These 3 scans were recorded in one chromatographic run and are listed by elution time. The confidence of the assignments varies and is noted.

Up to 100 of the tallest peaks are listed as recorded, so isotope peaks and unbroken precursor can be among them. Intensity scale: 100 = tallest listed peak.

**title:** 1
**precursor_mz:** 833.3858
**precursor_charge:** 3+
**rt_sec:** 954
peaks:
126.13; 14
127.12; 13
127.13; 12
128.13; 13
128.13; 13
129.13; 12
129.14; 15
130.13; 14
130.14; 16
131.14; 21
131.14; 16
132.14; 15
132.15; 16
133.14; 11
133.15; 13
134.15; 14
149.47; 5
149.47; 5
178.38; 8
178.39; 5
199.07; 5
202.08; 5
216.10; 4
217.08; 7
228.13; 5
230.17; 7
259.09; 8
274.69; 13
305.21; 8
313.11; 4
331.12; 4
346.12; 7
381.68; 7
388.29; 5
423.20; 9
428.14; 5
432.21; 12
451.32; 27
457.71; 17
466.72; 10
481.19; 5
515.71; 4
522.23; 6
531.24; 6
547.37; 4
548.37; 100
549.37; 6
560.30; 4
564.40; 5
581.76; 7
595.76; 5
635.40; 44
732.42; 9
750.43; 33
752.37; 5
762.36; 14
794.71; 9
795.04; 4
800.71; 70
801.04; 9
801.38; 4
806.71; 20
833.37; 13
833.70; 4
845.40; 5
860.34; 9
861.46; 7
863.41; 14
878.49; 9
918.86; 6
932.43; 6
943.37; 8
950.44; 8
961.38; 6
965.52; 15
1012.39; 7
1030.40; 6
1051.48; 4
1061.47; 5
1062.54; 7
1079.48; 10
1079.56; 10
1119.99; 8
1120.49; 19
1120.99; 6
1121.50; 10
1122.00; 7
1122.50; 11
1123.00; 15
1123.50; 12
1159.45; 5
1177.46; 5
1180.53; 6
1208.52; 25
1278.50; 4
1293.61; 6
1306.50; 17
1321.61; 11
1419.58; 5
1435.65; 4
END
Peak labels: nothing assigned
Hits: no reliable match
Observed mass: 2497.136 Da

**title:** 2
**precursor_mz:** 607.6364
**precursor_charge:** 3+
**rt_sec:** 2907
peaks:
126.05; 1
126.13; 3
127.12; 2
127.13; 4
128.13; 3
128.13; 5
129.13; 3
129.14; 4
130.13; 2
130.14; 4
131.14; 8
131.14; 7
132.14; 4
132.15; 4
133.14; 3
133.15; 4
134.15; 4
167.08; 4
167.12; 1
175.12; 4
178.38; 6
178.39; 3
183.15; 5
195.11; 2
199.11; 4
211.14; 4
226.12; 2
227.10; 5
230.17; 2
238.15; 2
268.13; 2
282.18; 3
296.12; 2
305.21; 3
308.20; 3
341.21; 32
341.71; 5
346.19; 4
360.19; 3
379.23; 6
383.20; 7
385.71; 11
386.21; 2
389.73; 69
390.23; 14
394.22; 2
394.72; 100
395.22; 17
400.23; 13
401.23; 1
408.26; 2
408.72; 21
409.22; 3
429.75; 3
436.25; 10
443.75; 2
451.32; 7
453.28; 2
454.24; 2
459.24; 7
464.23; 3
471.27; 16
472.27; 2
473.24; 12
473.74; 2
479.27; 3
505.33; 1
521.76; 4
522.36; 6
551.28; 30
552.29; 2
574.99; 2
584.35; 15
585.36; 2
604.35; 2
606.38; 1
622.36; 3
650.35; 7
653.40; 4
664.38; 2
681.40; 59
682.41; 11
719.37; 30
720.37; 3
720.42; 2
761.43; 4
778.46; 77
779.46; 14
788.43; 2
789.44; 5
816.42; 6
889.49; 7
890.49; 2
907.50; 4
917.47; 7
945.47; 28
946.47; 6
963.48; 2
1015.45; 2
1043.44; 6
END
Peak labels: [(175.12, "y1 +R"), (400.23, "y3 +PQ"), (471.27, "y4 +A"), (584.35, "y5 +L"), (681.40, "y6 +P"), (341.21, "y6 2+"), (778.46, "y7 +P"), (389.73, "y7 2+"), (907.50, "y8 +E"), (436.25, "b1 +[TMTpro]-M"), (551.28, "b2 +D"), (650.35, "b3 +V"), (1043.44, "b6 +S[Phospho]PE"), (383.20, "y3-NH3"), (453.28, "y4-H2O"), (719.37, "b4-H3PO4"), (816.42, "b5-H3PO4"), (408.72, "b5-H3PO4 2+"), (945.47, "b6-H3PO4"), (473.24, "b6-H3PO4 2+"), (521.76, "b7-H3PO4 2+"), (622.36, "a3"), (401.23, "y3 isotope"), (472.27, "y4 isotope"), (552.29, "b2 isotope"), (585.36, "y5 isotope"), (682.41, "y6 isotope"), (720.37, "b4-H3PO4 isotope"), (779.46, "y7 isotope"), (946.47, "b6-H3PO4 isotope")]
Hits:
1) [TMTpro]-MDVS[Phospho]PEPPLAPQR, probable
Chemical formula: C70[13C]7H127N18[15N]2O26PS | Observed mass: 1819.887 Da

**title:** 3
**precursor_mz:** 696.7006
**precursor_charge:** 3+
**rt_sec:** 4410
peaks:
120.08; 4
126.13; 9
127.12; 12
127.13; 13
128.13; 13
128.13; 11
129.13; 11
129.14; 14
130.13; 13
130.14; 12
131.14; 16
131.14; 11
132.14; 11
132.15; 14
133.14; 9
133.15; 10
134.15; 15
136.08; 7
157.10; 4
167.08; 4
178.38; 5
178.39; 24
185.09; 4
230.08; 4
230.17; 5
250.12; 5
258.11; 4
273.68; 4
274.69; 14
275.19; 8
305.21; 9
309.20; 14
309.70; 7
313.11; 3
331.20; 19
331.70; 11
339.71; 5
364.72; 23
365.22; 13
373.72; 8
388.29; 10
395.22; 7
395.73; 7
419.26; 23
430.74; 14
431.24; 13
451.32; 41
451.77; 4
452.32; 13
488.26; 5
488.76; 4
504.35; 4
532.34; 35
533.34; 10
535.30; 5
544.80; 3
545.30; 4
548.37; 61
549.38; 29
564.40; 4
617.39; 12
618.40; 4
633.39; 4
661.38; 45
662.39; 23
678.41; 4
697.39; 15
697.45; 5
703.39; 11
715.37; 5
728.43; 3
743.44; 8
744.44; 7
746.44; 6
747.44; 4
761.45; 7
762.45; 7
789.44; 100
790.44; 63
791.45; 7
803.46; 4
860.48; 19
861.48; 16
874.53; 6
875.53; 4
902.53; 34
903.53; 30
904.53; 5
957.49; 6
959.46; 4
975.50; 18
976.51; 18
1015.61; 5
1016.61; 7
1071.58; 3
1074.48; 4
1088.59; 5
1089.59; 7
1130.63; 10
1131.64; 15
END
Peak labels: [(451.32, "y1 +K[TMTpro]"), (548.37, "y2 +P"), (274.69, "y2 2+"), (661.38, "y3 +L"), (331.20, "y3 2+"), (789.44, "y4 +Q"), (395.22, "y4 2+"), (902.53, "y5 +L"), (451.77, "y5 2+"), (1015.61, "y6 +L"), (1130.63, "y7 +D"), (120.08, "F immonium"), (136.08, "Y immonium"), (549.38, "y2 isotope"), (662.39, "y3 isotope"), (790.44, "y4 isotope")]
Hits:
1) [Acetyl]-M[Oxidation]ESEFLYDLLQLPK[TMTpro], secure
Chemical formula: C90[13C]7H151N17[15N]2O29S | Observed mass: 2087.080 Da

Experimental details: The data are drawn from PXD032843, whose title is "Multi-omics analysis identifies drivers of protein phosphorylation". The sample was sourced from Mus musculus. Urea lysis, reduction/alkylation, Lys-C/trypsin digestion, TMT16plex (heart, kidney) or TMT11plex (liver) labelling with pooled reference channel, Fe-NTA phosphopeptide enrichment; nanoLC on Orbitrap Eclipse/Lumos, SPS-MS3, FAIMS. Sample details: strain: Collaborative Cross strains (mixed in multiplex); material: kidney; treatment: fasted 6 hours; extract: Fe-NTA phosphopeptide enrichment; multiplexed samples: male and female mice of 58 Collaborative Cross strains plus pooled reference. The proteins had been digested by trypsin. For these spectra the fragmentation method was HCD. MS2 resolution: low (0.5 m/z tolerance).